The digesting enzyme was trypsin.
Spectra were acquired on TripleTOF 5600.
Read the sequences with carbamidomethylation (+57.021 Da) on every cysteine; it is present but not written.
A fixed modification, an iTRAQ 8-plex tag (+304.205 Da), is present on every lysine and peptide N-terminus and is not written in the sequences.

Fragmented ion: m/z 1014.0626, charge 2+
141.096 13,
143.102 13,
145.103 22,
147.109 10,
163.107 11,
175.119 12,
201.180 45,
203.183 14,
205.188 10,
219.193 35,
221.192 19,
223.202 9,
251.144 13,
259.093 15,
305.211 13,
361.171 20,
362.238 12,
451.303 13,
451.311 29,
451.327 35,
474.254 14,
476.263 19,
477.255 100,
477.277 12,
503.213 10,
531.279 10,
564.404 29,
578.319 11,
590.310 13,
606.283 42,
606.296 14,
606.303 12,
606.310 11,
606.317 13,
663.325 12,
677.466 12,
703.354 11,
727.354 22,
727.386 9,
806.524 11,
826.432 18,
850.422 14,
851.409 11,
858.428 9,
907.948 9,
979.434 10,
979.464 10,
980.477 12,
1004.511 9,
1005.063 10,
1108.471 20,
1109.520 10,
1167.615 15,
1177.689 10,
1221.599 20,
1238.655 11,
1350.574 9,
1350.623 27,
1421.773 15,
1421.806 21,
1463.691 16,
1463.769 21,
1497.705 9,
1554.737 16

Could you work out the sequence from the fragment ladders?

The precursor, m/z 1014.0626 with charge state 2+, has neutral mass 2026.111 Da.

We read the y series from the C-terminus, starting from water plus a proton (19.018):
y1 451.311: +432.293 = K(+304.21)
y2 564.404: +113.093 = L/I
y4 806.524: +242.120 = possibly E + L/I, or N + Q (order not shown)
y? 1177.689: +371.165 = residues left unassigned
y? 1421.806: +244.117 = possibly F + P, or L/I + M (order not shown)
From the final y ion to the whole peptide (MH+): 605.31 = possibly D + W, after taking off the terminal +304.21 (order not shown)

b series, read from the N-terminus, beginning at a proton (1.007):
b1 362.238: +361.231 = G with the terminal +304.21
b2 477.255: +115.017 = D
b3 606.303: +129.048 = E
b4 703.354: +97.051 = P
b5 850.422: +147.068 = F
b6 979.464: +129.042 = E
b8 1221.599: +242.135 = possibly E + L/I (order not shown)
b9 1350.623: +129.024 = E
MH+ less water exceeds the last b ion by 658.48, corresponding to residues left unassigned

From b 1350.623, y 564.404 and the neutral mass: 113.10 = L/I

So far the sequence reads GDEPFE<gap 242.135>ELLK, with masses in place of the unread parts. L stands for leucine or isoleucine, which have the same mass.

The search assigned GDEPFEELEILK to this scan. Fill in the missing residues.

242.135 = EL (calculated 242.127)
The peptide's calculated mass is 2026.108 Da.

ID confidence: almost certain, 99%
What each peak is: cleaved tag 305.21; b1+ 362.24; y1+ 451.31; b2+ 477.26; EPFE internal 503.21; y2+ 564.40; a3+ 578.32; b3+ 606.30; b4+ 703.35; y4+ 806.52; b5+ 850.42; b6+ 979.46; parent-H2O++ 1005.06; y7+ 1177.69; b8+ 1221.60; b9+ 1350.62; y9+ 1421.81